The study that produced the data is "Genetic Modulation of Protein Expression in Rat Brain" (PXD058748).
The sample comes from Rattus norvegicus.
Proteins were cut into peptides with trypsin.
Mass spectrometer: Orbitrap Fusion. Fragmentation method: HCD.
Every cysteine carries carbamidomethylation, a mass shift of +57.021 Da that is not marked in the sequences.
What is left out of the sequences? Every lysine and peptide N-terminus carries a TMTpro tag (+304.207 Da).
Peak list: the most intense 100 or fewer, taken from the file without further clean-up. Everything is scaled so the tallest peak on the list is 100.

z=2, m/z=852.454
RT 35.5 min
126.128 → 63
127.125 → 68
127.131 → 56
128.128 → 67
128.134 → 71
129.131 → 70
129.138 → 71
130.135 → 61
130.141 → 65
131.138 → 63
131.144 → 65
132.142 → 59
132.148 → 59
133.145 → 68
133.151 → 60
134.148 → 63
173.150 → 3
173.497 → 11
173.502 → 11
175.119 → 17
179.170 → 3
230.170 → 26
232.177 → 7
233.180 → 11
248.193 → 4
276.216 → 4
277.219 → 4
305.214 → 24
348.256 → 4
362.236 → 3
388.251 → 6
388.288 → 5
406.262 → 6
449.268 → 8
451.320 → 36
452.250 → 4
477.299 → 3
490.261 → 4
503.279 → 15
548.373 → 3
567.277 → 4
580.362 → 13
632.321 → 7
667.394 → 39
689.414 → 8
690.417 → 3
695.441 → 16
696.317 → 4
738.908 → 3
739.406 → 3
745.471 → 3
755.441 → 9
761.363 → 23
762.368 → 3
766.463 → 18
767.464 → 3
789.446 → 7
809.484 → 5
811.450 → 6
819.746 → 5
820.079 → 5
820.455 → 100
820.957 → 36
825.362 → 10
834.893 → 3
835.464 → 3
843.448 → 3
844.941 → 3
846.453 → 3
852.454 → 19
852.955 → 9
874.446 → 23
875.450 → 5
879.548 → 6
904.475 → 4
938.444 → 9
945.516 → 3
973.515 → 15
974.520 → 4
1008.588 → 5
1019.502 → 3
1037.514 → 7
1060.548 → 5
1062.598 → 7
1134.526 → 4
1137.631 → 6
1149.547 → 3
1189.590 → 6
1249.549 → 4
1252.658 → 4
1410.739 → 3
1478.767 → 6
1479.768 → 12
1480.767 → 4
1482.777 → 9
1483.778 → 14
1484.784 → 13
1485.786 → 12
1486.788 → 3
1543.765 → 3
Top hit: M(ox)DEEIVSEK
Chance of being right: 99%
Lower-ranked matches: n/a
Chemical formula: C60[13C]14H124N12[15N]4O26S | Theoretical neutral mass: 1702.8944 Da | Intensity explained: 82% | Backbone bonds with an ion: 8 of 8 | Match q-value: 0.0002 | Neutral mass: 1702.893 Da | Order taken from the database: none
Peak identities: 820.455 precursor-CH4SO++, 129.138 reporter, 128.134 reporter, 129.131 reporter, 133.145 reporter, 127.125 reporter, 128.128 reporter, 131.144 reporter, 130.141 reporter, 131.138 reporter, 134.148 reporter, 126.128 reporter, 130.135 reporter, 133.151 reporter, 132.148 reporter, 132.142 reporter, 127.131 reporter, 667.394 y3+, 820.957 precursor-CH4SO++ isotope, 451.320 y1+, 305.214 whole tag, 761.363 b4-CH4SO+, 874.446 b5-CH4SO+, 852.454 precursor++, 766.463 y4+, 503.279 b2-CH4SO+, 973.515 b6-CH4SO+, 580.362 y2+, 825.362 b4+, 938.444 b5+, 852.955 precursor++ isotope, 1037.514 b6+, 632.321 b3-CH4SO+, 879.548 y5+, 1189.590 b8-CH4SO+, 1137.631 y7+, 875.450 b5-CH4SO+ isotope, 1060.548 b7-CH4SO+, 1008.588 y6+, 567.277 b2+, 1252.658 y8+, 974.520 b6-CH4SO+ isotope, 452.250 b1+, 696.317 b3+, 767.464 y4+ isotope, 762.368 b4-CH4SO+ isotope, 1019.502 b6-H2O+, 843.448 precursor-H2O++